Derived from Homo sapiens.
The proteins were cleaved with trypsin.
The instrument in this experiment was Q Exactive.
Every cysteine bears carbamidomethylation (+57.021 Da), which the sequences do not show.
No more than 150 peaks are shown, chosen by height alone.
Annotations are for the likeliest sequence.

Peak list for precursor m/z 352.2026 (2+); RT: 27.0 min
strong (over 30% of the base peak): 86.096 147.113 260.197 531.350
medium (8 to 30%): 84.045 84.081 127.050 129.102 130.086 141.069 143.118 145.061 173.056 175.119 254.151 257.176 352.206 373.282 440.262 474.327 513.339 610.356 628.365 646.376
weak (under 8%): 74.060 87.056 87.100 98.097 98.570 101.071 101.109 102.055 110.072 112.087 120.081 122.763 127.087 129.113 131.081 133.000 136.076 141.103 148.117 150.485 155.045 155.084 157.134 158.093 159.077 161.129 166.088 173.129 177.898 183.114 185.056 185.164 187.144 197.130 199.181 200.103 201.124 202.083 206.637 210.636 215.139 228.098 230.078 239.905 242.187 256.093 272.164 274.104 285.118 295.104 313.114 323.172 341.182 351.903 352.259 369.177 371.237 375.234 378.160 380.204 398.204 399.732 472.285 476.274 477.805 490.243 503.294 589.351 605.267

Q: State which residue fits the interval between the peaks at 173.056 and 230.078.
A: With a residue mass of 57.021, glycine (G) matches the gap of 57.022.

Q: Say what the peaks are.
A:
ion	m/z
y1	147.113
y2	260.197
y3	373.282
y4	474.327
y5	531.350
y6	646.376
b2	173.056
b3	230.078
y1-H2O	129.102
y1-NH3	130.086
y2-H2O	242.187
y5-H2O	513.339
y5-H2O^2+	257.176
y6-H2O	628.365
b2-H2O	155.045
b4-H2O	313.114
a2	145.061
a3	202.083
internal-GT-CO	131.081
internal-GT	159.077
internal-TI-CO	187.144
internal-TI-H2O	197.130
internal-TI	215.139
internal-N[Deamidated]GT-H2O	256.093
internal-N[Deamidated]GT	274.104
imm(T)	74.060
imm(K-NH3)	84.081
imm(L/I)	86.096
imm(K)	101.109
imm(L/I) 13C	87.100
y1 13C	148.117

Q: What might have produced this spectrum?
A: GN[Deamidated]GTILK (99%)

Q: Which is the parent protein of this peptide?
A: Nephronectin (NPNT, Q6UXI9), residues 272 to 278.

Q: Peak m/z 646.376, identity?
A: m/z 646.376 is due to y6, that is, the last 6 residues (NGTILK), charge 1+.

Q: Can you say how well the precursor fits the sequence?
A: Calculation gives m/z 352.2029, hence an error of -0.8 ppm.